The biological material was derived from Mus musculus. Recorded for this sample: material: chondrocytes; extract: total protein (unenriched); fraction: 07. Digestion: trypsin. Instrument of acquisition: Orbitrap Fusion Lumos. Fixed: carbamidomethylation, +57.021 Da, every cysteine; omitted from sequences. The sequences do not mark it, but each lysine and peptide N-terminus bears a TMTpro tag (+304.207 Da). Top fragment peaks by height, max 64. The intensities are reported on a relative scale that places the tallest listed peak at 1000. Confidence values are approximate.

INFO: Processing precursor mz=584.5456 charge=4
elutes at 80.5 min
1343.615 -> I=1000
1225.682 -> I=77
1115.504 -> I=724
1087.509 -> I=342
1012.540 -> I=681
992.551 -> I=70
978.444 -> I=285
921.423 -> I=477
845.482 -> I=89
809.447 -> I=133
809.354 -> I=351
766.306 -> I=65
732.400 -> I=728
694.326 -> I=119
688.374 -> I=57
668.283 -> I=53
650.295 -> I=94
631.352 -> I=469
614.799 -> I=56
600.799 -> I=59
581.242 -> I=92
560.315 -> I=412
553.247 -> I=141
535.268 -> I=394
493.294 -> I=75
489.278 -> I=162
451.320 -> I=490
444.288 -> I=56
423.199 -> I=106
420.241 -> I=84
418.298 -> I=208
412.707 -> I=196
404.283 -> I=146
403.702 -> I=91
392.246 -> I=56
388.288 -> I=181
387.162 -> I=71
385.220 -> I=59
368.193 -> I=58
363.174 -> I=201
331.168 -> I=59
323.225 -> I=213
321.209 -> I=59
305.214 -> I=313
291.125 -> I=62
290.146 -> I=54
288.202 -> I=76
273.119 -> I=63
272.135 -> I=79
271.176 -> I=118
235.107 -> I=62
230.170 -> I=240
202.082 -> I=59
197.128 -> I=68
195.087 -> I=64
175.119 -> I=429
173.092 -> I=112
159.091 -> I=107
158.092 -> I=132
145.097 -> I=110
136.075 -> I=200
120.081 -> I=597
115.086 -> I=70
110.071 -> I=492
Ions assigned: y1 at 175.119, y2 at 288.202, y4 at 489.278, y5 at 560.315, y6 at 631.352, y7 at 732.400, y8 at 845.482, y9 at 992.551, b1 at 420.241, b2 at 535.268, b3 at 650.295, b4 2+ at 403.702, b5 at 921.423, b6 at 978.444, b7 at 1115.504, b8 2+ at 614.799, b9 at 1343.615, y1-NH3 at 158.092, y2-NH3 at 271.176, y3-NH3 at 385.220, a1 at 392.246, a7 at 1087.509, internal TA-CO at 145.097, internal TA at 173.092, internal GH at 195.087, internal SN at 202.082, internal DR at 272.135, internal ASN at 273.119, internal DDR at 387.162, internal N[+0.9840]GHI at 423.199, immonium H at 110.071, immonium F at 120.081, tag ion at 305.214
Interpretation: DDDRN[+0.9840]GHIDFITAASNLR
Estimated confidence: 0.99
Close rivals: none in contention
Modifications: deamidation on N5; Calculated mass: 2334.1525 Da; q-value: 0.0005; Protein: Ubiquitin-like modifier-activating enzyme 6 (Uba6, Q8C7R4); Residues: 852-869; Species: Mus musculus; Measured neutral mass: 2334.153 Da